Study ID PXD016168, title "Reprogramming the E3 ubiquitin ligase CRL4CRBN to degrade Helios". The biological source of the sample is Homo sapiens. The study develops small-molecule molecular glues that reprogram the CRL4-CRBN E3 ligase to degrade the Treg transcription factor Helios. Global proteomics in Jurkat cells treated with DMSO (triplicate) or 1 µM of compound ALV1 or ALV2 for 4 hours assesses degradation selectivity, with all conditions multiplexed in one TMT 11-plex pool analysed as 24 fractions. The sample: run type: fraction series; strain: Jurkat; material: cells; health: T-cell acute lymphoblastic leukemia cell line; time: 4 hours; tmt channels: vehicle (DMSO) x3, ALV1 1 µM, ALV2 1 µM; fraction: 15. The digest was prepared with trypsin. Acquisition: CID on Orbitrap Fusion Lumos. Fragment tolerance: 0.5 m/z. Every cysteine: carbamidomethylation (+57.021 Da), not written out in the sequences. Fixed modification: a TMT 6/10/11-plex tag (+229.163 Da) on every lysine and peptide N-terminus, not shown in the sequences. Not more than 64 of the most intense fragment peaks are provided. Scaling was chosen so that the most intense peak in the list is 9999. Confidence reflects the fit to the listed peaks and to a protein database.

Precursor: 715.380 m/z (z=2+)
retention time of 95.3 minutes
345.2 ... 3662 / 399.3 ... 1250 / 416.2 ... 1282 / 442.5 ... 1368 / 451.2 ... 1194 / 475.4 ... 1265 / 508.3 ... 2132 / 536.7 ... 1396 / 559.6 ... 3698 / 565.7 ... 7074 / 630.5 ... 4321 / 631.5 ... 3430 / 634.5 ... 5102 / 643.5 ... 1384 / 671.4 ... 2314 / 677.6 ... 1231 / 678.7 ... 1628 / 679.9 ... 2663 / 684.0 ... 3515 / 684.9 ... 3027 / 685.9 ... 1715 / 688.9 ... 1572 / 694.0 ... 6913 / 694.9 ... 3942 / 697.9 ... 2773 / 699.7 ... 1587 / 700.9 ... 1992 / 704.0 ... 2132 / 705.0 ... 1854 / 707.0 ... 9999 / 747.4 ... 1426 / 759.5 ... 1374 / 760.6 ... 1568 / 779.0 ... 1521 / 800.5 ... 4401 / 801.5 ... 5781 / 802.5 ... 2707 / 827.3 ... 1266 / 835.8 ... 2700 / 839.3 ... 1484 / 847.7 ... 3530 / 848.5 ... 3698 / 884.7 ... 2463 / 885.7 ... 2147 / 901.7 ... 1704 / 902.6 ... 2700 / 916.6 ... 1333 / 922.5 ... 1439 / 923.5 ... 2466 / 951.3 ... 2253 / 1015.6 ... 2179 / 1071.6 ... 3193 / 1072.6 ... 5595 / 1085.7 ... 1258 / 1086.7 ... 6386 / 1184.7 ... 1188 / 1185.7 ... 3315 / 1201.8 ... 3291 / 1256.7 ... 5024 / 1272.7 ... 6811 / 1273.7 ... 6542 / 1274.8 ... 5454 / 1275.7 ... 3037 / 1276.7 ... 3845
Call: DYYQ[Deamidated]TLGLAR
Certainty: 0.99
Mods: deamidation on Q4; Formula: C62[13C]4H101N14[15N]O20; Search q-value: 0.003; Protein: DnaJ homolog subfamily B member 1 (DNAJB1, P25685); Species: Homo sapiens
Matched peaks: 800.5 -> b4, 630.5 -> y6, 345.2 -> b1, 1071.6 -> b7, 671.4 -> b3, 508.3 -> b2, 922.5 -> y8, 643.5 -> a3, 759.5 -> y7, 416.2 -> y4, 1085.7 -> y9, 399.3 -> y4-NH3, 1184.7 -> b8